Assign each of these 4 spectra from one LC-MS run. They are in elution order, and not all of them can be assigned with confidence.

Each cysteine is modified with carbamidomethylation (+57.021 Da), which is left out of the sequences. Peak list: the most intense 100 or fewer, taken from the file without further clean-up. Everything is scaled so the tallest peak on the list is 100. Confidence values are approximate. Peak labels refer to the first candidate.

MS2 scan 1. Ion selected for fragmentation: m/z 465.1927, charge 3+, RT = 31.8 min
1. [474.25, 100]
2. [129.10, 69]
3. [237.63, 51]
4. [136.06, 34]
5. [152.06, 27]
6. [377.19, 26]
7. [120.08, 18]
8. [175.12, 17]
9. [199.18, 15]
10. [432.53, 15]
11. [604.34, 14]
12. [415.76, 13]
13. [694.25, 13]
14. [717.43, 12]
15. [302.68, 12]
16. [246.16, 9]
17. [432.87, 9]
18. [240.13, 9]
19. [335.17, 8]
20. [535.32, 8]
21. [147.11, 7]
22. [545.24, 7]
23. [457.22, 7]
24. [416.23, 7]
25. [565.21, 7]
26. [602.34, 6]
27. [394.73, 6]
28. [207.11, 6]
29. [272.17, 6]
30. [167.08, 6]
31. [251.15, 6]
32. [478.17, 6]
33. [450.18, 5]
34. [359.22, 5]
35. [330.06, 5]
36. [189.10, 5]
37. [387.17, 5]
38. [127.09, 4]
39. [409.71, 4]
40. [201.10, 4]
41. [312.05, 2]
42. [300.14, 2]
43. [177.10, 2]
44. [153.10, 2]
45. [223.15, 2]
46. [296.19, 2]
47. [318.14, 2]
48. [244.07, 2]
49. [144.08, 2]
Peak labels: 120.08 [imm F] | 175.12 [y1] | 189.10 [y3(2+)] | 237.63 [y4(2+)] | 246.16 [y2] | 300.14 [PMA internal] | 318.14 [b3-98] | 377.19 [y3] | 409.71 [y7(2+)] | 432.53 [prec-98(3+)] | 432.87 [prec-98(3+) 13C] | 457.22 [y4-17] | 474.25 [y4] | 478.17 [b4-98] | 565.21 [b5-98] | 602.34 [y5] | 694.25 [b6-98]
Hits: {"S(ph)FTCSEKPMAR": "favoured", "SFT(ph)CSEKPMAR": "outside chance"}
The site of the modification is ambiguous.

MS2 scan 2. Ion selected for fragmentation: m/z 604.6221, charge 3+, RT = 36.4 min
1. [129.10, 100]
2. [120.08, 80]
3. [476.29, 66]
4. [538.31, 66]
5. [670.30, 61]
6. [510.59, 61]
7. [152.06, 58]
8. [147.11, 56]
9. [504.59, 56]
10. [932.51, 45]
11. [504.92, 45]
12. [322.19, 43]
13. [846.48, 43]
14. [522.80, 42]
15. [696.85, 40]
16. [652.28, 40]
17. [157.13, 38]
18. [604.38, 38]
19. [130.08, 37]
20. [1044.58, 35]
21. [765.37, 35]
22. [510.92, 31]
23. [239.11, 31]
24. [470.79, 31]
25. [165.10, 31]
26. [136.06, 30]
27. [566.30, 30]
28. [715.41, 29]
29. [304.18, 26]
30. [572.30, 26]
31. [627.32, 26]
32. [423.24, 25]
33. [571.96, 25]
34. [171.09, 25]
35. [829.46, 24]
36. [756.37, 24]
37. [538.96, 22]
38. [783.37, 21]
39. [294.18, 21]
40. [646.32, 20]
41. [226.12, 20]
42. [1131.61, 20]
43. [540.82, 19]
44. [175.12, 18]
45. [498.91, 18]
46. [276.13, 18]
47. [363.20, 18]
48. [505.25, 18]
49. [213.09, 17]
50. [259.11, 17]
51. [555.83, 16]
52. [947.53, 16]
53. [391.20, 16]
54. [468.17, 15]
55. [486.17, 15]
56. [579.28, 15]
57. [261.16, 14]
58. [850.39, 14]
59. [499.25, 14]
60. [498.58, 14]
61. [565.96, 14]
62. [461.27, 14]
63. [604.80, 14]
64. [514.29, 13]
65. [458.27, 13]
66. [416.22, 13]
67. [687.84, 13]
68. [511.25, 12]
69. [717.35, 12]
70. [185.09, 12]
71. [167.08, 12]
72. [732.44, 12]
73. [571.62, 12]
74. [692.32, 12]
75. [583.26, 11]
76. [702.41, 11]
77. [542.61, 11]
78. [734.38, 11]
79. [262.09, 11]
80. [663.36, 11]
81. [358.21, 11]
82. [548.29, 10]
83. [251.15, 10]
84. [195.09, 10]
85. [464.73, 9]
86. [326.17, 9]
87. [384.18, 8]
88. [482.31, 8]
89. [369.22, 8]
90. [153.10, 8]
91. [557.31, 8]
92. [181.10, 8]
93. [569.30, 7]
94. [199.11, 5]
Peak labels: 120.08 [imm F] | 129.10 [y1-18] | 130.08 [y1-17] | 147.11 [y1] | 157.13 [a2] | 167.08 [SP-18 internal] | 181.10 [PT-18 internal] | 185.09 [SP internal] | 199.11 [PT internal] | 239.11 [HT internal] | 251.15 [LH internal] | 262.09 [TC internal] | 294.18 [y2] | 304.18 [b3-18] | 322.19 [b3] | 363.20 [y3-98] | 384.18 [b7(2+)] | 423.24 [b4] | 476.29 [y4-98] | 486.17 [HTCS internal] | 522.80 [y9-98(2+)] | 569.30 [PTNQK internal] | 571.96 [prec-98(3+)] | 572.30 [prec-98(3+) 13C] | 583.26 [b5] | 646.32 [y11-98(2+)] | 652.28 [b6-18] | 670.30 [b6] | 696.85 [y12-98(2+)] | 732.44 [y6-98] | 765.37 [y13-98(2+)] | 846.48 [y7-98] | 850.39 [b8-18] | 947.53 [y8-98] | 1044.58 [y9-98] | 1131.61 [y10-98]
Hits: {"ALHTCSPTNQKLS(ph)FK": "secure"}

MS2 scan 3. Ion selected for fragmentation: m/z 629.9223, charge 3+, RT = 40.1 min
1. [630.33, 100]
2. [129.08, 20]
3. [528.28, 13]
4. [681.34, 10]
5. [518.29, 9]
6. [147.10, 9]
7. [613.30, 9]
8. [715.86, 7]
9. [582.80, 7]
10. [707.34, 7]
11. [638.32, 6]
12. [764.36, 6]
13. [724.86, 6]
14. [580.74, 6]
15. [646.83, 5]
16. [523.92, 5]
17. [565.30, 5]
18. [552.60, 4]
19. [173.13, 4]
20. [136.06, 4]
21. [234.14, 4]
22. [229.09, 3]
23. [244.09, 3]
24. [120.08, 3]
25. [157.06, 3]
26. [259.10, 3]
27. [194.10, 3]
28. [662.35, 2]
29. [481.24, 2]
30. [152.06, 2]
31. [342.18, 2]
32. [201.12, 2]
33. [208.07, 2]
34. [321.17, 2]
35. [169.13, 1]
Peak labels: 120.08 [imm F] | 157.06 [b2-98] | 234.14 [y2] | 244.09 [b3-98] | 321.17 [y3] | 518.29 [y9(2+)] | 565.30 [y5] | 582.80 [y10(2+)] | 638.32 [y11-17(2+)] | 646.83 [y11(2+)] | 681.34 [y12-98(2+)] | 724.86 [y13-98(2+)]
Hits: {"S(ph)SSSS(ph)QESLNRPFSSK": "uncertain", "SS(ph)SSS(ph)QESLNRPFSSK": "outside chance", "S(ph)SSS(ph)SQESLNRPFSSK": "outside chance"}
The site of the modification is ambiguous.

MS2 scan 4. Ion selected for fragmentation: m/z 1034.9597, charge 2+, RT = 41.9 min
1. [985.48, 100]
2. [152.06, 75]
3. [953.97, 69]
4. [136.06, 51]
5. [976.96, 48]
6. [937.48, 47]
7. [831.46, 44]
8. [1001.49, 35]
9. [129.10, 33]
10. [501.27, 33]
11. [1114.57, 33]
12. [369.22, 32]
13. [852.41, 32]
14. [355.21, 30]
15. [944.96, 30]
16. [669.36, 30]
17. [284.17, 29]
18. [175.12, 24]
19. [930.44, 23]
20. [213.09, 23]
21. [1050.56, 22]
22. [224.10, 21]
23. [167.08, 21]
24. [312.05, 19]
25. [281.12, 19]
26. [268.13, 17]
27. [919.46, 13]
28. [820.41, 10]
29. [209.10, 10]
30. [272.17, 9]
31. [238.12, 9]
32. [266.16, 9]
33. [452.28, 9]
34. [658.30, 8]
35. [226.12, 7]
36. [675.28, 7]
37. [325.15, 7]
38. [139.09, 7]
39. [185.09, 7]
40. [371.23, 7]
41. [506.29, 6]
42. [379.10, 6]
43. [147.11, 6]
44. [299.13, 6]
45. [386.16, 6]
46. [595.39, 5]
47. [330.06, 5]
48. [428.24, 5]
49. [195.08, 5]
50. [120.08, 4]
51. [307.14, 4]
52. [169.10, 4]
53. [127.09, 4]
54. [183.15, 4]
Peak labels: 120.08 [imm F] | 129.10 [y1-18] | 147.11 [y1] | 167.08 [b2-98] | 266.16 [y2-18] | 268.13 [b3-98] | 281.12 [PSN-18 internal] | 284.17 [y2] | 299.13 [PSN internal] | 325.15 [b4-98] | 355.21 [y3] | 386.16 [PSNS internal] | 669.36 [y7] | 820.41 [y17-64(2+)] | 852.41 [y17(2+)] | 930.44 [y9] | 937.48 [y10-64] | 1001.49 [y10] | 1050.56 [y11-64] | 1114.57 [y11]
Hits: {"S(ph)PTGPSNSFLANM(ox)GGTVAHK": "favoured", "SPT(ph)GPSNSFLANM(ox)GGTVAHK": "outside chance"}
The site of the modification is ambiguous.

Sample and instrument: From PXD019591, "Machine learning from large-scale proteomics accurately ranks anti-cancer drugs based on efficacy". The sample originates from Homo sapiens. Sample conditions: material: cancer cell line. Proteins were proteolysed with trypsin. Mass spectrometer: Q Exactive Plus.